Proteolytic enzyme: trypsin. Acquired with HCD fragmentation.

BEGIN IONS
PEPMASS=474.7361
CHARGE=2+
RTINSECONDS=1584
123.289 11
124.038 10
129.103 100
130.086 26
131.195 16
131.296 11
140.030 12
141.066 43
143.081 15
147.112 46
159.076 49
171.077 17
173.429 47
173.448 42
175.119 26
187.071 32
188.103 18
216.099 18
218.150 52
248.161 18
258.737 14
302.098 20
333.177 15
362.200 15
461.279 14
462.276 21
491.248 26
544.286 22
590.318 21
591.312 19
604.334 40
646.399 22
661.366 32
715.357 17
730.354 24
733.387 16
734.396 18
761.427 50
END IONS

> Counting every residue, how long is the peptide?
Residues: 8.

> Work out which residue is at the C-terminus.
Lysine [K].

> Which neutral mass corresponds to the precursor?
Applying (m/z − 1.00728) × 2 yields 947.458 Da.

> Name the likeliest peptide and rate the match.
- NTEIENTK, 99%

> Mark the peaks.
y1 at 147.112; y2 at 248.161; y3 at 362.200; y4 at 491.248; y5 at 604.334; y6 at 733.387; b2 at 216.099; y1-H2O at 129.103; y1-NH3 at 130.086; y6-H2O at 715.357; a2 at 188.103